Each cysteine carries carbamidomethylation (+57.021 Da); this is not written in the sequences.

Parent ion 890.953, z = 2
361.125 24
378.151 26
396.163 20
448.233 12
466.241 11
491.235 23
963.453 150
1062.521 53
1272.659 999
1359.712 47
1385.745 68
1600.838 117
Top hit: [Carbamyl]-HGGTIPIVPTAEFQDR - 40%
Precursor neutral mass: 1779.891 Da
What each peak is:
1272.659 y(11)+
963.453 y(8)+
1600.838 y(15)+
1385.745 y(12)+
1062.521 y(9)+
378.151 b(4)-H2O+
491.235 b(5)-H2O+
396.163 b(4)+

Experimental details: Sampled organism(s): Homo sapiens. Conditions of this sample: clinical group: ovarian cancer metastasis; extract: ECM enrichment, urea solubilization, trypsin digest. The proteins underwent trypsin digestion. Instrument of acquisition: Q Exactive.